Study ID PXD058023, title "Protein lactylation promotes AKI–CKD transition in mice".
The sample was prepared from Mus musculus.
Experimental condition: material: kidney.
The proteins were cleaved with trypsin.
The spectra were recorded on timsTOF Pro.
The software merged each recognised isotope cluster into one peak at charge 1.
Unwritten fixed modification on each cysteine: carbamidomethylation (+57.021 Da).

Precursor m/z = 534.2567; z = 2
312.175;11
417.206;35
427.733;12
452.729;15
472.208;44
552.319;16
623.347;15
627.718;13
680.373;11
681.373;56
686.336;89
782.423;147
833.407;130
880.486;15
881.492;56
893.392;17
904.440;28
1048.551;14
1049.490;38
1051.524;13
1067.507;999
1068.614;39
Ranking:
1. YAFK(hib)CHR 0.90
Modified residues: hydroxyisobutyrylation on K4
Calculated monoisotopic mass: 1066.5018 Da
Precursor error: -2.8 ppm
From protein: Mitotic checkpoint protein BUB3 (Bub3, Q9WVA3)
Residues: 219-225
Measured neutral mass: 1066.499 Da
Residues whose order the peaks leave open: none
Ions assigned: 1067.507 is parent, 833.407 is y5, 686.336 is y4, 472.208 is y3, 417.206 is y5++, 904.440 is y6, 893.392 is b6, 452.729 is y6++, 312.175 is y2